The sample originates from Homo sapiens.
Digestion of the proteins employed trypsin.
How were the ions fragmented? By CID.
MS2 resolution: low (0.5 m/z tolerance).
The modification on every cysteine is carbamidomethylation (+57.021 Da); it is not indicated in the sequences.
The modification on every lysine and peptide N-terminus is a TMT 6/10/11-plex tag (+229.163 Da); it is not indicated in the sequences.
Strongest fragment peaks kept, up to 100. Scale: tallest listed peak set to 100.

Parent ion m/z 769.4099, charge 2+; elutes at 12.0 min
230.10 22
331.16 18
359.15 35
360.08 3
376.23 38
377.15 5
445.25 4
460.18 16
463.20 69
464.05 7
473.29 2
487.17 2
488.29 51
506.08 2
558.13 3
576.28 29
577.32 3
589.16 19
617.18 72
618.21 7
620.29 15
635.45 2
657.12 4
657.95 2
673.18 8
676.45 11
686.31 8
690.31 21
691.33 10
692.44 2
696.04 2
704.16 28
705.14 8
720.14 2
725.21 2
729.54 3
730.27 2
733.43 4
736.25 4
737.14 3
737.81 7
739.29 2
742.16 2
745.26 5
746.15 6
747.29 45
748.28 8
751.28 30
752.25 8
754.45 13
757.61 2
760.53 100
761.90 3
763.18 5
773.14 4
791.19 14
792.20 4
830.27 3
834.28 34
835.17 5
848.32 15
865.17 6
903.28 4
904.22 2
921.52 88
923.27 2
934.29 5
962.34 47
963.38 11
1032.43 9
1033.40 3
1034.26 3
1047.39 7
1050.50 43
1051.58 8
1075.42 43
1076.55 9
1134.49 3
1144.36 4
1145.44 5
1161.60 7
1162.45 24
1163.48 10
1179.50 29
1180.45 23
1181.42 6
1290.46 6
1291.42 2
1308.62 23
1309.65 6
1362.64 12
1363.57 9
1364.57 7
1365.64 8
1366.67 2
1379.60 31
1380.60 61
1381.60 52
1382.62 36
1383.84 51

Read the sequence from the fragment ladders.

A neutral mass of 1536.805 Da follows from the precursor at m/z 769.4099 with charge 2+.

y series, C-terminal end first, starting from the mass of water plus a proton (19.018):
y1 376.23: +357.21 = K(+229.16)
y2 463.20: +86.97 = S
y3 576.28: +113.08 = L/I
y4 690.31: +114.03 = N
y5 747.29: +56.98 = G
y6 834.28: +86.99 = S
y7 921.52: +87.24 = S
y8 1050.50: +128.98 = E
y9 1179.50: +129.00 = E
Last y ion to MH+: 358.31 = E with the terminal +229.16

b ions in order from the N-terminus, measured from a proton (1.007):
b1 359.15: +358.14 = E with the terminal +229.16
b2 488.29: +129.14 = E
b3 617.18: +128.89 = E
b4 704.16: +86.98 = S
b5 791.19: +87.03 = S
b6 848.32: +57.13 = G
b7 962.34: +114.02 = N
b8 1075.42: +113.08 = L/I
b9 1162.45: +87.03 = S
Final b -> MH+ less water: 357.35 = K(+229.16)

The peptide matched here is EEESSGNISK; its mass is calculated as 1536.804 Da. The steps do not tell L from I, so the letters chosen there are not shown by the ladders.

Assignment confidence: 0.99
Identified fragments: a1 (331.16) | b1 (359.15) | b1+i (360.08) | y1 (376.23) | y1+i (377.15) | y2-H2O (445.25) | a2 (460.18) | y2 (463.20) | y2+i (464.05) | b2 (488.29) | y3 (576.28) | y3+i (577.32) | a3 (589.16) | b3 (617.18) | b3+i (618.21) | b4-H2O (686.31) | y4 (690.31) | y4+i (691.33) | b4 (704.16) | b4+i (705.14) | y5-NH3 (730.27) | y5 (747.29) | y5+i (748.28) | precursor-H2O²⁺ (760.53) | b5 (791.19) | b5+i (792.20) | b6-H2O (830.27) | y6 (834.28) | y6+i (835.17) | b6 (848.32) | y7 (921.52) | b7 (962.34) | b7+i (963.38) | y8-H2O (1032.43) | a8 (1047.39) | y8 (1050.50) | y8+i (1051.58) | b8 (1075.42) | b8+i (1076.55) | a9 (1134.49) | b9-H2O (1144.36) | b9-NH3 (1145.44) | y9-H2O (1161.60) | b9 (1162.45) | b9+i (1163.48) | y9 (1179.50) | y9+i (1180.45)